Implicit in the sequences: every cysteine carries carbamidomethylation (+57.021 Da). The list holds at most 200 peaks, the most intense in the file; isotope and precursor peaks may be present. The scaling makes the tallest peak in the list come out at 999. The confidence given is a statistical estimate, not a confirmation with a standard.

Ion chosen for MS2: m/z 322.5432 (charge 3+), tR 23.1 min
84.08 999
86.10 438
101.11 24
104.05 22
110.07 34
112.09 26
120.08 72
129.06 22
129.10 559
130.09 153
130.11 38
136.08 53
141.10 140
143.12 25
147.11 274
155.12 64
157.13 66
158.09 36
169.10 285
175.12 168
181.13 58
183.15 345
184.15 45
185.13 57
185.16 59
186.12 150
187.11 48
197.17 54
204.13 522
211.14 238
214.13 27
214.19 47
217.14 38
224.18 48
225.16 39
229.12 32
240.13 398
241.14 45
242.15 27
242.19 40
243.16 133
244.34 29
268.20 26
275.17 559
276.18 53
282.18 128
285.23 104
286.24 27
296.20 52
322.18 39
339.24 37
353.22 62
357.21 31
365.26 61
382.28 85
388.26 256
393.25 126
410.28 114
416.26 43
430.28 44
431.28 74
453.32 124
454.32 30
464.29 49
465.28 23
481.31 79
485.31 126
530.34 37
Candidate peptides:
#1 KLPAAPLAGK [almost certain]
PTMs: none
Chemical formula: C45H80N12O11
Monoisotopic mass: 964.6070 Da
Cleavages seen: 8 of 9
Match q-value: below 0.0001
From protein: 60S ribosomal protein L7a (RPL7A, A0A125YW75)
Protein positions: 20-29
Peak identities: 147.11 y1; 204.13 y2; 275.17 y3; 388.26 y4; 485.31 y5; 243.16 y5^2; 242.15 y8^3; 242.19 b2; 339.24 b3; 410.28 b4; 481.31 b5; 129.10 y1-18; 130.09 y1-17; 186.12 y2-18; 187.11 y2-17; 224.18 b2-18; 225.16 b2-17; 393.25 b4-17; 464.29 b5-17; 101.11 a1; 214.19 a2; 382.28 a4; 453.32 a5; 240.13 PAA internal; 282.18 LPA internal; 353.22 LPAA internal; 84.08 K-17 immonium; 86.10 L/I immonium; 130.11 y1-18 13C; 241.14 PAA internal 13C; 276.18 y3 13C; 454.32 a5 13C

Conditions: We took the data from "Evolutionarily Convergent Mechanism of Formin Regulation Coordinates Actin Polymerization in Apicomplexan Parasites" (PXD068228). Sample origin: Toxoplasma gondii ME49. Conditions of this sample: strain: ME49; extract: in-gel tryptic digest. The peptides come from proteins digested with trypsin. The peptides were measured on Orbitrap Eclipse.